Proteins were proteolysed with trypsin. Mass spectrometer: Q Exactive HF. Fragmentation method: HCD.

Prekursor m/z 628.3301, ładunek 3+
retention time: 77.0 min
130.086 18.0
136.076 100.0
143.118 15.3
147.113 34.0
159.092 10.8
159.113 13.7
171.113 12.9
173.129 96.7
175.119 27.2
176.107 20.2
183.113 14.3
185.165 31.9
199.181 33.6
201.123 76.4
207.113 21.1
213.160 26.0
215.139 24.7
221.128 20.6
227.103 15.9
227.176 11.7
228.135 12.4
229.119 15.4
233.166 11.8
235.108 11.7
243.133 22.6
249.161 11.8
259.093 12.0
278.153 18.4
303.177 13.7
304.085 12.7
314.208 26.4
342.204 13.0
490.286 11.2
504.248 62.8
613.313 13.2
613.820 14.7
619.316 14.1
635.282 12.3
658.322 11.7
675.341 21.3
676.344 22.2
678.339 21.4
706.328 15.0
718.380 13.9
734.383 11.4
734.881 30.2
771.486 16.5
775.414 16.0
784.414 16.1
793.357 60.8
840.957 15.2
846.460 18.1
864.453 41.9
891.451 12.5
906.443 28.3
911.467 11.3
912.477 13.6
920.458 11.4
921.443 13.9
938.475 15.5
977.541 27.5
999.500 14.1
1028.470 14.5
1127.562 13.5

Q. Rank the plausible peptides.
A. VAHIDVTQLLSAMPEMK - secure, 99%

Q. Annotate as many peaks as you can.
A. 504.248 [y4], 793.357 [y7], 864.453 [b8], 147.113 [y1], 906.443 [y8], 977.541 [b9], 314.208 [int(LLS)], 278.153 [y2], 130.086 [y1-NH3], 143.118 [a2], 706.328 [y6], 171.113 [b2], 635.282 [y5]

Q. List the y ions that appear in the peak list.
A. y1, y2, y4, y5, y6, y7 and y8.

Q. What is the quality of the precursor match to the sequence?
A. The deviation from the calculated m/z of 628.3304 is -0.4 ppm.

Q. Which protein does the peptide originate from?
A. Outer membrane protein (SAMN05192545_2729, A0ABY0URP3, Maribacter dokdonensis), residues 27 to 43 (not unique: other genes encoding it, 1).

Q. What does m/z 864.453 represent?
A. m/z: 864.453 | Ion: b8 | Description: the first 8 residues (VAHIDVTQ), charge 1+